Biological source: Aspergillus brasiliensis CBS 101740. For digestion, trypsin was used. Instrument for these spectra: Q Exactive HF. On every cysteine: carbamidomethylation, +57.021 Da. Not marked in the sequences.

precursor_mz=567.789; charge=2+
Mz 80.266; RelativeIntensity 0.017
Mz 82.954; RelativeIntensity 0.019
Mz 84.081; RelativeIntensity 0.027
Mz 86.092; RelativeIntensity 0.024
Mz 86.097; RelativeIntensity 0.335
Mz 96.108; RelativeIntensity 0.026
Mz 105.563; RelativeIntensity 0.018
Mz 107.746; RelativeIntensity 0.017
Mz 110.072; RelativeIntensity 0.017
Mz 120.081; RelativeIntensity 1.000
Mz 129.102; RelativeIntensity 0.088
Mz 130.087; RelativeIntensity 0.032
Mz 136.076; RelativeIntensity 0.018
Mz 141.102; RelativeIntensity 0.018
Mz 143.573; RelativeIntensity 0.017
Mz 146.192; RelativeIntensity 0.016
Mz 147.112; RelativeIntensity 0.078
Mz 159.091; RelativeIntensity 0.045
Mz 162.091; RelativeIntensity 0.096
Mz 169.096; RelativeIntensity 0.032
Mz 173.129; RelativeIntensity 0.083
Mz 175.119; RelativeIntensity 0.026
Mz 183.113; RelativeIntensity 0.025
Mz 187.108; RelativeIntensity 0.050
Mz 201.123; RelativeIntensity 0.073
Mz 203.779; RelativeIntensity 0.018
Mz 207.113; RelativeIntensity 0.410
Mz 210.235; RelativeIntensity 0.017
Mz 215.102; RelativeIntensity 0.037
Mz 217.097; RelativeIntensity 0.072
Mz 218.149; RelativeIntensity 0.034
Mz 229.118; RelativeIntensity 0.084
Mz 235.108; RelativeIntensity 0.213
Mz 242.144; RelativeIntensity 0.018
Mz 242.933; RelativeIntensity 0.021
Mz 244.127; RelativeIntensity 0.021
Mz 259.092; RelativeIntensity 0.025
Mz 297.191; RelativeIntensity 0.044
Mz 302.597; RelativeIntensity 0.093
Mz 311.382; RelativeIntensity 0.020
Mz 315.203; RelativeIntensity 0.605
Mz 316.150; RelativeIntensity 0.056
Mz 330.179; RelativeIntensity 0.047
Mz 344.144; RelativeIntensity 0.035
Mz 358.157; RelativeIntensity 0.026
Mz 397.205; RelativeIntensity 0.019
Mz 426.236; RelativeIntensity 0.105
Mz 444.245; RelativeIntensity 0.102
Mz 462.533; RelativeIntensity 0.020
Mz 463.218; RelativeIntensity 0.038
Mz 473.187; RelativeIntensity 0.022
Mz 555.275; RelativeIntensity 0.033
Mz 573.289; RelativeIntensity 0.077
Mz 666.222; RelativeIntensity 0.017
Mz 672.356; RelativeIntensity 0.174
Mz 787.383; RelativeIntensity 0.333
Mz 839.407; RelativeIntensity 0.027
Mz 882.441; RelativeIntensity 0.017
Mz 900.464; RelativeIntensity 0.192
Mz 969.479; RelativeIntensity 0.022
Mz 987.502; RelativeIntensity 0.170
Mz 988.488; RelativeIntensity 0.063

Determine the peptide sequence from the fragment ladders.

The precursor at m/z 567.789, charge 2+, has a neutral mass of 1133.563 Da.

y series | from C-terminus | start H2O + H+ (19.018):
y1 147.112: +128.094 = K
y2 218.149: +71.037 = A
y3 315.203: +97.054 = P
y4 444.245: +129.042 = E
y5 573.289: +129.044 = E
y6 672.356: +99.067 = V
y7 787.383: +115.027 = D
y8 900.464: +113.081 = L/I
y9 987.502: +87.038 = S
How far from the last y ion to MH+? 147.07 = F

b ladder, read from the N-terminal end, beginning with a proton (1.007):
b2 235.108: +234.101 = a gap that could be A + Y, or F + S, or H + P
b4 463.218: +228.110 = a gap that could be D + L/I, or E + V, or M + P

This spectrum was matched to FSLDVEEPAK, which has a computed mass of 1133.560 Da. The ladders do not distinguish L from I.

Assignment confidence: almost certain
Fragment annotation:
147.112 → y1 +K
218.149 → y2 +A
315.203 → y3 +P
444.245 → y4 +E
573.289 → y5 +E
672.356 → y6 +V
787.383 → y7 +D
900.464 → y8 +L
987.502 → y9 +S
235.108 → b2 +FS
463.218 → b4 +LD
129.102 → y1-H2O
130.087 → y1-NH3
201.123 → y2-NH3
297.191 → y3-H2O
426.236 → y4-H2O
555.275 → y5-H2O
969.479 → y9-H2O
217.097 → b2-H2O
330.179 → b3-H2O
207.113 → a2
141.102 → internal-PA-CO
169.096 → internal-PA
187.108 → internal-DV-CO
215.102 → internal-DV
229.118 → internal-LD
259.092 → internal-EE
316.150 → internal-SLD
344.144 → internal-DVE
473.187 → internal-DVEE
84.081 → Imm-K-NH3
86.097 → Imm-L/I
120.081 → Imm-F